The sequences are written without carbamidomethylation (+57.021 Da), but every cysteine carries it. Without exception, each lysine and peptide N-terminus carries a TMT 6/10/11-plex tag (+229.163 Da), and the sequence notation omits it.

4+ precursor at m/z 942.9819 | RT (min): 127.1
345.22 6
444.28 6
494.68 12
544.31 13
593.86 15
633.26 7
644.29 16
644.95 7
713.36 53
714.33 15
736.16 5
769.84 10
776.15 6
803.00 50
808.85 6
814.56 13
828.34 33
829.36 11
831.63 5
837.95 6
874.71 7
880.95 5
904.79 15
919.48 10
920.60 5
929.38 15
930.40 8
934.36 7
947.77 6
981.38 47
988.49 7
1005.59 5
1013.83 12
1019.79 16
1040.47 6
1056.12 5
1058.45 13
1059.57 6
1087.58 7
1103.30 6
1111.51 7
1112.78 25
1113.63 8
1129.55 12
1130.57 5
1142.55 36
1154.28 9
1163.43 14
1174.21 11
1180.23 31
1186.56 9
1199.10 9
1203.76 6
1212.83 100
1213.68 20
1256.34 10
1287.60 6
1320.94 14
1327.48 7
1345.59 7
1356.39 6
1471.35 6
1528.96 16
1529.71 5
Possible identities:
1. ATGSAQDGAVVTPSRPLGDTLTVSEAETDPGDVLGR, 0.99
Modifications: only the fixed ones | Chemical formula: C155[13C]4H263N44[15N]O60 | Explained intensity: 61% | Backbone bonds with an ion: 19 of 35 | Protein match: Rho guanine nucleotide exchange factor 12 (ARHGEF12, Q9NZN5) | Residues: 256-291 | Protein's organism: Homo sapiens | Order not fixed by the main ion series: A1-A9, P13-R15, P16-L17, G18-D19, P30-D32, L34-R36
Peak identities:
345.22,y3+
444.28,y4+
713.36,y7+
828.34,y8+
929.38,y9+
1058.45,y10+
1129.55,y11+
1345.59,y13+
988.49,b9+
494.68,b9++
1087.58,b10+
544.31,b10++
1186.56,b11+
593.86,b11++
1287.60,b12+
644.29,b12++
814.56,b15++
919.48,b17++
1005.59,b19++
1056.12,b20++
1112.78,b21++
1163.43,b22++
1212.83,b23++
1256.34,b24++
1320.94,b25++
1356.39,b26++
1471.35,b28++
1528.96,b29++
1040.47,y10-H2O+
1111.51,y11-H2O+
1327.48,y13-H2O+
1154.28,b22-H2O++
1203.76,b23-H2O++
714.33,y7+ 13C
829.36,y8+ 13C
930.40,y9+ 13C
1059.57,y10+ 13C
1130.57,y11+ 13C

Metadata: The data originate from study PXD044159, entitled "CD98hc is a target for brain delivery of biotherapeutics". Sample from Homo sapiens. The study engineers an Fc-based transport vehicle binding CD98hc (SLC3A2) to carry antibodies across the blood-brain barrier, and characterises its kinetics and biodistribution in knock-in mice and cynomolgus monkeys. These runs are TMT-multiplexed proteomics of isolated brain vessels (capillaries), likely used to profile membrane transporter targets such as CD98hc at the blood-brain barrier. The runs are two TMT sets, each split into 8 high-pH fractions. Protein cleavage by trypsin. The measurements used Orbitrap Fusion as the mass spectrometer and CID for fragmentation. MS2 resolution: low (0.5 m/z tolerance).